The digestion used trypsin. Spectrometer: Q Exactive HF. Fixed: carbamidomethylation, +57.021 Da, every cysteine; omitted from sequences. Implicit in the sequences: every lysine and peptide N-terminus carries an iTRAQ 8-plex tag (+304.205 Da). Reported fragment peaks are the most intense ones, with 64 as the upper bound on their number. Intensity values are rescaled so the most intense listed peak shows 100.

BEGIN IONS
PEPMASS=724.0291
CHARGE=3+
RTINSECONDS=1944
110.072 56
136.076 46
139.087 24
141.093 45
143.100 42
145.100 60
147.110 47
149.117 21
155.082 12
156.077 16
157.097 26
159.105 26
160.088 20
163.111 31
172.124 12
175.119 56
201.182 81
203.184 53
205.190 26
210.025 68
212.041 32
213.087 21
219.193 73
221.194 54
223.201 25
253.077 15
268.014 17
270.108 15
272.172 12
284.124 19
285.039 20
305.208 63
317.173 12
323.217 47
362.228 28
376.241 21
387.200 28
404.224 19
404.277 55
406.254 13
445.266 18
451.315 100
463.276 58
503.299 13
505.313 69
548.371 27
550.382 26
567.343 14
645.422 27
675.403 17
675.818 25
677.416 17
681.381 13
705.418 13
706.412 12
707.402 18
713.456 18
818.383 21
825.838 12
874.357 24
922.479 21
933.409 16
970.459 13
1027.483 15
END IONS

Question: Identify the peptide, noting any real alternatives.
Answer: {"VYGGCEGPDAM[Oxidation]YVK": "99%"}

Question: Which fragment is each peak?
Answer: {"y1": 451.315, "b1": 404.277, "Imm-Y": 136.076, "y2": 550.382, "y3": 713.456, "b7": 1027.483, "b2": 567.343, "b4": 681.381, "b6": 970.459}

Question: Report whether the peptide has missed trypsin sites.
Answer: Zero.

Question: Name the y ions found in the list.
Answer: y1, y2 and y3.

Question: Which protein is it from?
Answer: Elongin-C (C7M84_022329, A0A3R7NDT7), residues 11 to 24.

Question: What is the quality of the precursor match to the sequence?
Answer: Theory gives m/z 724.0305; the error is then -1.9 ppm.